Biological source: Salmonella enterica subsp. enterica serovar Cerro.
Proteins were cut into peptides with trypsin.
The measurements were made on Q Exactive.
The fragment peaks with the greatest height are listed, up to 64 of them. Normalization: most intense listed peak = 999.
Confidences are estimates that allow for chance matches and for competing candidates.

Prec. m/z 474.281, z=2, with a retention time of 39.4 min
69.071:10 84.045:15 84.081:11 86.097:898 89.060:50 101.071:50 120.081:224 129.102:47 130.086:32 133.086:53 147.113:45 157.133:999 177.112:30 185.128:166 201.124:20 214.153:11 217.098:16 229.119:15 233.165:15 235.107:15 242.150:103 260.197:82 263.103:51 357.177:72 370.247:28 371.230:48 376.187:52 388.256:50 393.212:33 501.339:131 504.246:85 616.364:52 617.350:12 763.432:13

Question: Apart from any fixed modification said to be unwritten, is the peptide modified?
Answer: No, there is none to report.

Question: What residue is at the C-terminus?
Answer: That is lysine (K).

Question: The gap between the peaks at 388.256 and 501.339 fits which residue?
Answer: Gap: 113.083 | Match: leucine or isoleucine (L/I) | Residue mass: 113.084

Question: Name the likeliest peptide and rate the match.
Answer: AIFDIQIK (99%)

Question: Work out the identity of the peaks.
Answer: 157.133 a2+, 86.097 imm(L/I), 120.081 imm(F), 185.128 b2+, 501.339 y4+, 242.150 internal IQ, 504.246 internal FDIQ, 260.197 y2+, 357.177 internal DIQ, 376.187 internal IFD, 616.364 y5+, 263.103 internal FD, 388.256 y3+, 101.071 imm(Q), 371.230 y3-NH3+, 129.102 y1-H2O+, 147.113 y1+, 130.086 y1-NH3+, 370.247 y3-H2O+, 201.124 internal DI-CO, 235.107 internal FD-CO, 229.119 internal DI, 84.045 imm(Q-NH3), 763.432 y6+, 214.153 internal IQ-CO, 84.081 imm(K-NH3)

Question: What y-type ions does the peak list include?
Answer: y1, y2, y3, y4, y5 and y6.

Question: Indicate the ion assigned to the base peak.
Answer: Assignment for m/z 157.133: a2+, i.e. the first 2 residues (AI), charge 1+, minus CO.

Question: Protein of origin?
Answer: Alpha-1,4 glucan phosphorylase (malP, A0A2T9Q9U3), residues 527 to 534; number of other genes with the same peptide: 4.